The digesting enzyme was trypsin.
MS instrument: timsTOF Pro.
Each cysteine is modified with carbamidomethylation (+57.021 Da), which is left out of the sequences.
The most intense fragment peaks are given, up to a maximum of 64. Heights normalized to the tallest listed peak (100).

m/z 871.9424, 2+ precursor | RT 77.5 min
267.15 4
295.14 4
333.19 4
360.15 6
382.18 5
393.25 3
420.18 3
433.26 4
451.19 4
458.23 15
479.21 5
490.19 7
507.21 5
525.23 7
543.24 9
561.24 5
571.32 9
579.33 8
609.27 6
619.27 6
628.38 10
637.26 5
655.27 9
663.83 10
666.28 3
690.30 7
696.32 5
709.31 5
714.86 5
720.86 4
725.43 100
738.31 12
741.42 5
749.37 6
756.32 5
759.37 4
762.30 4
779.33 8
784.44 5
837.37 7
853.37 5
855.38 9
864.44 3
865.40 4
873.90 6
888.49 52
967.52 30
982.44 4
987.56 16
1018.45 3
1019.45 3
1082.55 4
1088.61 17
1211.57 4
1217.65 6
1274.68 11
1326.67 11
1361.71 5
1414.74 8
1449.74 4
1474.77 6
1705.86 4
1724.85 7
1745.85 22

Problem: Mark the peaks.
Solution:
m/z 333.19: y2+ +WK
m/z 628.38: y5+ +PVV
m/z 725.43: y6+ +P
m/z 888.49: y7+ +Y
m/z 987.56: y8+ +V
m/z 1088.61: y9+ +T
m/z 1217.65: y10+ +E
m/z 1274.68: y11+ +G
m/z 1361.71: y12+ +S
m/z 295.14: b2+ +FF
m/z 382.18: b3+ +S
m/z 655.27: b6+ +SGE
m/z 756.32: b7+ +T
m/z 855.38: b8+ +V
m/z 1018.45: b9+ +Y
m/z 451.19: b4-H2O+
m/z 637.26: b6-H2O+
m/z 738.31: b7-H2O+
m/z 837.37: b8-H2O+
m/z 267.15: a2+
m/z 393.25: int(PPVV)
m/z 579.33: int(PPVVW)
m/z 1019.45: b9+ isotope

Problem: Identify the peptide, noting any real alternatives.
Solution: FFSSGETVYPPVVWK
How sure: near certain, 99%

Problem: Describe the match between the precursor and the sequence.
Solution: Compared with the calculated m/z (871.9431), the error amounts to -0.8 ppm.

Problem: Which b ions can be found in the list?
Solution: b2, b3, b6, b7, b8 and b9.

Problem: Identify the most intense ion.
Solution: Peak m/z 725.43 -> y6+: the last 6 residues (PPVVWK), charge 1+.